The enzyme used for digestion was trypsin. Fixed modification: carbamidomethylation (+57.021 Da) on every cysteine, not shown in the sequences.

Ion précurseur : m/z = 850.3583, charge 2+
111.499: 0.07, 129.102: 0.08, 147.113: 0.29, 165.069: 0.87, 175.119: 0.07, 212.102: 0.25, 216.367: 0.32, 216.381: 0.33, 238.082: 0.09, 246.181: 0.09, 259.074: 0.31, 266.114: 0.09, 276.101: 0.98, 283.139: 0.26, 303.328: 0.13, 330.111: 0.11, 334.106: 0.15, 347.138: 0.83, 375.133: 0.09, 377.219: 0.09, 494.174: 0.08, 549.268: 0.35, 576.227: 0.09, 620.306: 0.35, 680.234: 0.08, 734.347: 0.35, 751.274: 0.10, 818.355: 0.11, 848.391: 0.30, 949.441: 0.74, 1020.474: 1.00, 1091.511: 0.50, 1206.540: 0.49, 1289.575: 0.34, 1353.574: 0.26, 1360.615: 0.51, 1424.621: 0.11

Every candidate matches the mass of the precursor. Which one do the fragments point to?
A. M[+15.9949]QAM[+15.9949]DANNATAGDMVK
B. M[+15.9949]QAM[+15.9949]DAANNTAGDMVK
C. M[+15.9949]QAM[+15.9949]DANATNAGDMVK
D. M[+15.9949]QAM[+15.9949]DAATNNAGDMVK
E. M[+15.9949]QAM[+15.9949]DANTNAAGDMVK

M[+15.9949]QAM[+15.9949]DAATNNAGDMVK, listed as D. Ion matches (b and y): 14 for A, 16 for B, 15 for C, 18 for D and 14 for E.

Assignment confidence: 0.99
Identified fragments: 147.113: y1 +K; 246.181: y2 +V; 377.219: y3 +M; 549.268: y5 +GD; 620.306: y6 +A; 734.347: y7 +N; 848.391: y8 +N; 949.441: y9 +T; 1020.474: y10 +A; 1091.511: y11 +A; 1206.540: y12 +D; 1353.574: y13 +M[+15.9949]; 1424.621: y14 +A; 276.101: b2 +M[+15.9949]Q; 347.138: b3 +A; 494.174: b4 +M[+15.9949]; 680.234: b6 +DA; 751.274: b7 +A; 129.102: y1-H2O; 1289.575: y13-CH4SO; 1360.615: y14-CH4SO; 212.102: b2-CH4SO; 259.074: b2-NH3; 283.139: b3-CH4SO; 330.111: b3-NH3; 818.355: precursor-CH4SO^2+; 334.106: int(AM[+15.9949]D); 375.133: int(AGDM)